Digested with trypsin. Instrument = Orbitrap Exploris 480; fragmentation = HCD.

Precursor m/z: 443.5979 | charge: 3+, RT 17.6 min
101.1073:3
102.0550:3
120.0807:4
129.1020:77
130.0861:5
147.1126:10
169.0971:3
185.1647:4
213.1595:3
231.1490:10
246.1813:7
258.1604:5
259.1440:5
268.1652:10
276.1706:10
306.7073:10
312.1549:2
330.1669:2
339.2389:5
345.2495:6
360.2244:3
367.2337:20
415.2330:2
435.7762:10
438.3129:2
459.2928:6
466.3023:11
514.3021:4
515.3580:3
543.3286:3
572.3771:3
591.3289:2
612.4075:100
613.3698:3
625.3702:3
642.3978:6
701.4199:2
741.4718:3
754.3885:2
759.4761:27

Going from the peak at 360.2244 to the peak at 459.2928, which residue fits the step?
A gap of 99.0684 fits valine (V), residue mass 99.0684.

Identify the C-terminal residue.
K, lysine.

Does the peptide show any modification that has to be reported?
None.

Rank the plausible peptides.
* KKELEELVNVK - 99%

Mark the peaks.
101.1073 is a1; 102.0550 is imm E; 129.1020 is b2²⁺; 130.0861 is y1-NH3; 147.1126 is y1; 246.1813 is y2; 360.2244 is y3; 459.2928 is y4; 572.3771 is y5; 701.4199 is y6
Probable co-eluting peptide: KFPAVVVK, 2+, precursor 444.29. Ions: 276.1706 is b2; 345.2495 is y3; 515.3580 is y5; 543.3286 is b5; 612.4075 is y6; 642.3978 is b6; 759.4761 is y7